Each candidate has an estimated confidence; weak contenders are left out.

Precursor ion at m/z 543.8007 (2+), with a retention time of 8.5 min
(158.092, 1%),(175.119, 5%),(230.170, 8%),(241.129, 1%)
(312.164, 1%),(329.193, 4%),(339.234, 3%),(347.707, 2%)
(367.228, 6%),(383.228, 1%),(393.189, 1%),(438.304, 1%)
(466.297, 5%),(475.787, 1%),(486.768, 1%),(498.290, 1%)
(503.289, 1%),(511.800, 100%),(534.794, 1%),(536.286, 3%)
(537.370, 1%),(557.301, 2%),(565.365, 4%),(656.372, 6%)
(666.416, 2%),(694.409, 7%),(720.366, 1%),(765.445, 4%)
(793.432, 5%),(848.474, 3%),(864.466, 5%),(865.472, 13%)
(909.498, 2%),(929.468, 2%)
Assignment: (+229.16)-HVVEAM(+15.99)R
Confidence in the match: 99%
Mods: a TMT 6/10/11-plex tag on the N-terminus and oxidation on M6
Elemental formula: C43[13C]4H80N13[15N]O13S
Theoretical neutral mass: 1085.5855 Da
Mass error: +1.3 ppm
Explained intensity: 81%
Backbone bonds with an ion: 6 of 6
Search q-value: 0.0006
Measured neutral mass: 1085.587 Da
Assigned peaks: 511.80 parent-CH4SO 2+, 230.17 whole tag, 694.41 b4, 656.37 y6-CH4SO, 367.23 b1, 175.12 y1, 466.30 b2, 765.45 b5, 329.19 y3-CH4SO, 565.37 b3, 339.23 a1, 557.30 y5-CH4SO, 347.71 b4 2+, 666.42 a4, 720.37 y6, 383.23 b5 2+, 438.30 a2, 537.37 a3, 393.19 y3, 158.09 y1-NH3, 534.79 parent-H2O 2+

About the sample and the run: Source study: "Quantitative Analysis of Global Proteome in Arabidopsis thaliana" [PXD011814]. The sample is from Arabidopsis thaliana. Sample details: material: seedling. The peptides come from proteins digested with trypsin. Acquired on Q Exactive with HCD.